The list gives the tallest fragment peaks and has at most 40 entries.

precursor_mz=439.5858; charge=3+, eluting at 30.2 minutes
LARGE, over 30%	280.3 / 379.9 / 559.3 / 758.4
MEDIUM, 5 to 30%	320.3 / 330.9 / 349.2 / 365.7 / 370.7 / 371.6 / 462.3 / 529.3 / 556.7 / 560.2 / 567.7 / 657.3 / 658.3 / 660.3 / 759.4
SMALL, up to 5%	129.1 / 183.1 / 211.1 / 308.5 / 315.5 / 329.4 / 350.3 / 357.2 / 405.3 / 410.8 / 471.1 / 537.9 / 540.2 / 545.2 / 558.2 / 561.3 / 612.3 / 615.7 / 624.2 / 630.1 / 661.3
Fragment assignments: 349.2 y3 | 462.3 y4 | 559.3 y5 | 660.3 y6 | 330.9 y6^2 | 558.2 b6 | 657.3 b7 | 758.4 b8 | 379.9 b8^2 | 540.2 b6-18 | 370.7 b8-18^2 | 350.3 y3 M+1 | 560.2 y5 M+1 | 658.3 b7 M+1 | 661.3 y6 M+1
Hits:
1. KLTGASVTPISSR (0.99)
PTMs: none | Monoisotopic mass: 1315.7460 Da | From protein: Polyhydroxyalkanoate granule-associated protein GA2 (PP_5007, Q88D21)

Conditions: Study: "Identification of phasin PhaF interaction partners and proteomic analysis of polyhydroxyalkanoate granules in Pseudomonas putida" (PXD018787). The biological material was derived from Pseudomonas putida KT2440. Experimental condition: strain: KT2440; material: soluble cell lysate, Ni-Sepharose eluate; treatment: His6-PhaF bait pull-down; medium: M63 nitrogen-limited minimal medium with 15 mM sodium octanoate; time: 24 hours; extract: Ni-Sepharose affinity elution. Protease for the digest: trypsin. Fragment spectra were generated by CID and measured on LTQ Orbitrap Velos. The fragment scans are low resolution (about ±0.5 m/z).